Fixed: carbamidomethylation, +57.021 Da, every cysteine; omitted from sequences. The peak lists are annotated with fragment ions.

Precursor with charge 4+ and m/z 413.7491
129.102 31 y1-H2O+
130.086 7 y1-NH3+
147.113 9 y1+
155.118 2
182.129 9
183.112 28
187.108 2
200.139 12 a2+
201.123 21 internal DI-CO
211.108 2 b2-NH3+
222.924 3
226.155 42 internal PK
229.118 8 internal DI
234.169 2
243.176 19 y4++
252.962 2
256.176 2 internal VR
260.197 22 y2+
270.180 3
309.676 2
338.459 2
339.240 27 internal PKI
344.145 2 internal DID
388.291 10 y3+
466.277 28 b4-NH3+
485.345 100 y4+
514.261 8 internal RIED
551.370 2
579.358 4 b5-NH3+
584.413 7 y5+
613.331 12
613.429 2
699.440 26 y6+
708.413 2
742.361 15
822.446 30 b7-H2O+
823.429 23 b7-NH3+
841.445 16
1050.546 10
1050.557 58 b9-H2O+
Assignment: QVVRIEDIDVPKIK
Reliability: 0.90
Modifications: none
Theoretical neutral mass: 1650.9669 Da
Backbone bonds with an ion: 6 of 13
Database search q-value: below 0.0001
Species: Nitrososphaera viennensis
Residues whose order the peaks leave open: Q1-I8

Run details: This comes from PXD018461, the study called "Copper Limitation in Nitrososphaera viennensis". The sample was obtained from Nitrososphaera viennensis EN76. Experimental condition: strain: EN76; material: cells; treatment: copper limitation (TETA chelator); time: 13 days; extract: TRIzol protein extract. Proteins were cut into peptides with trypsin. What were the spectra measured on? Q Exactive Plus. Where isotope peaks gave a fragment's charge, it was converted to its singly charged m/z.